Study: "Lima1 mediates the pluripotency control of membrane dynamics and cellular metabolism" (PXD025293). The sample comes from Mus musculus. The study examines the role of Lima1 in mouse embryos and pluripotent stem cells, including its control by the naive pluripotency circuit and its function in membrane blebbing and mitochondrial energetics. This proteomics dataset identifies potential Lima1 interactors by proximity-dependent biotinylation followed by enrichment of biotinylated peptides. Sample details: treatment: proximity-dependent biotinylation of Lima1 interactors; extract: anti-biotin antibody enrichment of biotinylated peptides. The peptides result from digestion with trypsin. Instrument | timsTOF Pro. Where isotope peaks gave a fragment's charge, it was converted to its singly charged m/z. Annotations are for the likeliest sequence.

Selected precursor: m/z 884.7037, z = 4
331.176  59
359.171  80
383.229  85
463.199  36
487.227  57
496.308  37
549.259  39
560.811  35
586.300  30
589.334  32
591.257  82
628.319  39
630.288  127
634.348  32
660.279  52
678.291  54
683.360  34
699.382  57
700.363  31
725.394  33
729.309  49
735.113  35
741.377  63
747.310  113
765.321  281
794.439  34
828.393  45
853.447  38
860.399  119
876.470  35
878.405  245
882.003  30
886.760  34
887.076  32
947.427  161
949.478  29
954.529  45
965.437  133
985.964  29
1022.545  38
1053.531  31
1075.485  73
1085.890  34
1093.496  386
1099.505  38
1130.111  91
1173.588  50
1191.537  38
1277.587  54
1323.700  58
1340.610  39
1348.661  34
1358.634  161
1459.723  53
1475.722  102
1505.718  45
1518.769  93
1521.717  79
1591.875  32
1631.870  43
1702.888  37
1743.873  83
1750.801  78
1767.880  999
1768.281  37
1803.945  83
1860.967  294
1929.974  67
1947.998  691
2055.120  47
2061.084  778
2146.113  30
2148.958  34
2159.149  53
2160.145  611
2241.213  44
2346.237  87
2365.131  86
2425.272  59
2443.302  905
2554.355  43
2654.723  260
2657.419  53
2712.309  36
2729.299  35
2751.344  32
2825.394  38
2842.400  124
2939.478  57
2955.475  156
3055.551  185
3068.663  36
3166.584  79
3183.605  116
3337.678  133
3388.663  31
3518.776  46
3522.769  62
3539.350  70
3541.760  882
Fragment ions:
725.39 → y6
853.45 → y7 +Q
560.81 → y10++ +PAV
634.35 → y11++ +F
1518.77 → y13 +HN
1631.87 → y14 +I
1702.89 → y15 +A
1803.95 → y16 +T
1860.97 → y17 +G
1948.00 → y18 +S
2061.08 → y19 +L
2160.15 → y20 +V
1130.11 → y21++ +V
2346.24 → y22 +S
2443.30 → y23 +P
463.20 → b4
591.26 → b5 +Q
678.29 → b6 +S
765.32 → b7 +S
878.41 → b8 +L
965.44 → b9 +S
1093.50 → b10 +Q
1277.59 → b12 +PS
1475.72 → b14 +VV
1929.97 → y18-H2O
1022.55 → y19-NH3++
2241.21 → y21-H2O
2425.27 → y23-H2O
2554.36 → y24-NH3
3055.55 → y29-H2O
660.28 → b6-H2O
747.31 → b7-H2O
860.40 → b8-H2O
947.43 → b9-H2O
1075.49 → b10-H2O
1358.63 → b13-H2O
359.17 → NFP internal
383.23 → PSVV internal
496.31 → PSVVL internal
Possible peptides:
- PAFM[Oxidation]QSSLSQPSVVLSGTAIHNFPAVQHQELAK [0.98]
Formula: C157H247N43O48S | Backbone bonds with an ion: 21 of 32 | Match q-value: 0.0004 | Protein: Protein PRRC2C (Prrc2c, Q3TLH4) | Protein positions: 2423-2455 | Protein's organism: Mus musculus | Specificity: one end was not made by the enzyme | Order taken from the database: P1-M4, H21-N22, P24-V26, H28-K33